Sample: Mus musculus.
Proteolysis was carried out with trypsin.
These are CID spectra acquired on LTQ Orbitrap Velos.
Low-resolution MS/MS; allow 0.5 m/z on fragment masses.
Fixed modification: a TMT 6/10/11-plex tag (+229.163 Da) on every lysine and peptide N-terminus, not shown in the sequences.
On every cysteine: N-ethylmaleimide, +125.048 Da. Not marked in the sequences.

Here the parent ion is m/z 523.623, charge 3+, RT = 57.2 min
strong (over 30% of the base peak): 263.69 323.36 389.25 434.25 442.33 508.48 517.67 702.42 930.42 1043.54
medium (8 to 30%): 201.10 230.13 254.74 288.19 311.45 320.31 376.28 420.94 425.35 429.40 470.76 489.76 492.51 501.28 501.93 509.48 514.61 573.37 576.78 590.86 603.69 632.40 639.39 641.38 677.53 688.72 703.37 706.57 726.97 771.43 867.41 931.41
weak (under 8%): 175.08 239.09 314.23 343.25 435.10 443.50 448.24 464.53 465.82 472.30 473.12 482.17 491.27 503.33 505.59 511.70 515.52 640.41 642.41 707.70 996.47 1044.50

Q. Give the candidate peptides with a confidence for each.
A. LVMECIHTLR 99%

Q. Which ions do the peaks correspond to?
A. 175.08 [y1], 263.69 [y4++], 288.19 [y2], 320.31 [y5++], 343.25 [b1], 389.25 [y3], 425.35 [y6-H2O++ or b2-NH3], 434.25 [y6++], 442.33 [b2], 443.50 [b2 iso1], 465.82 [b5++], 489.76 [y7-H2O++], 517.67 [p-H2O+++], 573.37 [b3], 590.86 [b7++], 632.40 [b8-H2O++], 639.39 [y5], 640.41 [y5 iso1], 641.38 [b8++], 702.42 [b4], 703.37 [b4 iso1], 867.41 [y6], 930.42 [b5], 931.41 [b5 iso1], 996.47 [y7], 1043.54 [b6], 1044.50 [b6 iso1]

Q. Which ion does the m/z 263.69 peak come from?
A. The ion y4++ gives the peak at m/z 263.69; it corresponds to the last 4 residues (HTLR), charge 2+.

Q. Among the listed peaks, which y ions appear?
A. y1, y2, y3, y4, y5, y6 and y7.

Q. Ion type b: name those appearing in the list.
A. b1, b2, b3, b4, b5, b6, b7 and b8.